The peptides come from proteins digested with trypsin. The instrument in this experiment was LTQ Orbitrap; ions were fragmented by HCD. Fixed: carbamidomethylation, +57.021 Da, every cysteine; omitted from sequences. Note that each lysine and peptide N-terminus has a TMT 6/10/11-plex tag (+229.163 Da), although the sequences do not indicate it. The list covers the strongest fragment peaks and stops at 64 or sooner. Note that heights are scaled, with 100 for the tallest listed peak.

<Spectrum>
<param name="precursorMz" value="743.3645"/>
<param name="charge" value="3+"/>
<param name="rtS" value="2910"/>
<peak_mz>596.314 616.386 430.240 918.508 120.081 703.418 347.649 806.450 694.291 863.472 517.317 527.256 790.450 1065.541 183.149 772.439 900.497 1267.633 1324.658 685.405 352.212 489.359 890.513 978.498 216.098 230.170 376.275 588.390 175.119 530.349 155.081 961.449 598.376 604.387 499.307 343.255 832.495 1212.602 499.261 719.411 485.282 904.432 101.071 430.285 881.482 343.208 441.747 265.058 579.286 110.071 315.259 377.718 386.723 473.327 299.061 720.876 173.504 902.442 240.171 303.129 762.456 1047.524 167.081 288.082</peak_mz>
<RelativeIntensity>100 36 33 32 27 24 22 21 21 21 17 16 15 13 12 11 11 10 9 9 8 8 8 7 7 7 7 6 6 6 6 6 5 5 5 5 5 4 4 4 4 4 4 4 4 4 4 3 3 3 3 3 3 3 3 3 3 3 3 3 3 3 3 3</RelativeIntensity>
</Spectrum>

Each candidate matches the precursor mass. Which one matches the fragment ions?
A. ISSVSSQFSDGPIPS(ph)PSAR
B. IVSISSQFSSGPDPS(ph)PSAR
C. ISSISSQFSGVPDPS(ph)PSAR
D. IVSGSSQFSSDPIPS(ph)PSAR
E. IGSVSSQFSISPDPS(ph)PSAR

Answer A: ISSVSSQFSDGPIPS(ph)PSAR.

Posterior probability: 98%
Peak identities: 175.119 -> y1, 430.240 -> y4, 694.291 -> y6, 347.649 -> y6(2+), 904.432 -> y8, 961.449 -> y9, 343.255 -> b1, 430.285 -> b2, 517.317 -> b3, 616.386 -> b4, 703.418 -> b5, 790.450 -> b6, 918.508 -> b7, 1267.633 -> b10, 1324.658 -> b11, 499.261 -> y5-H3PO4, 596.314 -> y6-H3PO4, 806.450 -> y8-H3PO4, 863.472 -> y9-H3PO4, 978.498 -> y10-H3PO4, 1212.602 -> y12-H3PO4, 499.307 -> b3-H2O, 598.376 -> b4-H2O, 685.405 -> b5-H2O, 772.439 -> b6-H2O, 900.497 -> b7-H2O, 315.259 -> a1, 588.390 -> a4, 762.456 -> a6, 890.513 -> a7, 155.081 -> internal-GP, 216.098 -> internal-SQ, 265.058 -> internal-PS(ph), 303.129 -> internal-SSQ, 101.071 -> imm. Q, 120.081 -> imm. F, 230.170 -> tag ion